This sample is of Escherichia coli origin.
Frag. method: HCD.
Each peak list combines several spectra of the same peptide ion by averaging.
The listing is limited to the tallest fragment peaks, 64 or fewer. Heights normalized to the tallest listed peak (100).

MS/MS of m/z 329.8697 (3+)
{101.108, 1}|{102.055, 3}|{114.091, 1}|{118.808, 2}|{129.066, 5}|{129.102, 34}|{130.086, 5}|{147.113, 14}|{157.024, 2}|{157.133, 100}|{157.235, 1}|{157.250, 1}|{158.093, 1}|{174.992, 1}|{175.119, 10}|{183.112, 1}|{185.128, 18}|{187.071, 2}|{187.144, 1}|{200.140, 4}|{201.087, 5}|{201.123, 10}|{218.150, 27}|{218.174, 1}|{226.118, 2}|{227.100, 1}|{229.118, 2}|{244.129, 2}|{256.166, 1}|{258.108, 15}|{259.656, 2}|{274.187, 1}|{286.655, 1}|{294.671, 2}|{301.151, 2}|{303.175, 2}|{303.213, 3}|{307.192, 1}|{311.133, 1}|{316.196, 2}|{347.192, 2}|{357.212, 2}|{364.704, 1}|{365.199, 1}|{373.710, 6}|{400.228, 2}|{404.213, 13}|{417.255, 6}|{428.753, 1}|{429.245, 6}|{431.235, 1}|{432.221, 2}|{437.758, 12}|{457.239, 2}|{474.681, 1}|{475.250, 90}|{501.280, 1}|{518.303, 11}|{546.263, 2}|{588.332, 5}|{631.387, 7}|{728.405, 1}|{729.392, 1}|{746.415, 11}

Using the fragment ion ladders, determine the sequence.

Converting the precursor at m/z 329.8697 (3+) to neutral mass gives 986.587 Da.

y ions: C-terminus first, starting mass water plus a proton (19.018):
y1 175.119: +156.101 = R
y2 303.213: +128.094 = K
y3 417.255: +114.042 = N
y4 518.303: +101.048 = T
y5 631.387: +113.084 = L/I
y6 746.415: +115.028 = D
MH+ - last y ion: 241.18 = tentatively K + L/I, order unknown

Putting the steps together: (241.18 Da)DLTNKR. This is not a full sequence. Each L may be isoleucine.

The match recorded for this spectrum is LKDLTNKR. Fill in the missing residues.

The gap of 241.18 is LK, calculated 241.179.
Peptide mass: 986.587 Da (calculated).

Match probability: 99%
Labelled peaks: 101.108 immonium K, 158.093 y1-NH3, 175.119 y1, 259.656 y4++, 303.213 y2, 307.192 y5-H2O++, 316.196 y5++, 357.212 b3, 364.704 y6-H2O++, 365.199 y6-NH3++, 373.710 y6++, 400.228 y3-NH3, 417.255 y3, 428.753 y7-H2O++, 429.245 y7-NH3++, 437.758 y7++, 501.280 y4-NH3, 518.303 y4, 631.387 y5, 728.405 y6-H2O, 729.392 y6-NH3, 746.415 y6